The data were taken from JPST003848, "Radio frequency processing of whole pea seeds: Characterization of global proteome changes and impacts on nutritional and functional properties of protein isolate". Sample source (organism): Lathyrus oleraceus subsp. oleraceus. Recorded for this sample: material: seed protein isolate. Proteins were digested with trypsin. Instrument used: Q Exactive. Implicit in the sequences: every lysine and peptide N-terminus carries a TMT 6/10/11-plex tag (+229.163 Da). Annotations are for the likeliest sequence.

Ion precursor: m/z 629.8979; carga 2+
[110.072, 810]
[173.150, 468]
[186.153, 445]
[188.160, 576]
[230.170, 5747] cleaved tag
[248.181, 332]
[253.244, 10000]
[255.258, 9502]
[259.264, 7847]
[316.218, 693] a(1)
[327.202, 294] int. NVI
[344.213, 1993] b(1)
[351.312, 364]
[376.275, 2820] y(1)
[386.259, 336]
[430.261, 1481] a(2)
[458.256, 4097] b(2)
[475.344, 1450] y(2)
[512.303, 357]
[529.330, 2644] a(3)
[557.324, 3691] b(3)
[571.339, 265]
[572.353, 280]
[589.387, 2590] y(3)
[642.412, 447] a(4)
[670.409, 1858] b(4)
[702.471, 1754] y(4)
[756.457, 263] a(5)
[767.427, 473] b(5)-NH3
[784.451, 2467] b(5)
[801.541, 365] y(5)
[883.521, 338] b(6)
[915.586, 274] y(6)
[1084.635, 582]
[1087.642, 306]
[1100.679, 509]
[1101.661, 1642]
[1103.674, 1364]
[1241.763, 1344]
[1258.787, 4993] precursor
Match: NNVINVK
Chance of being right: 99%
PTMs: only the fixed ones
Elemental formula: C50[13C]8H101N13[15N]2O15
Calculated monoisotopic mass: 1257.7811 Da
Share of listed intensity explained: 52%
Neutral mass: 1257.781 Da
Order not shown by the fragments: none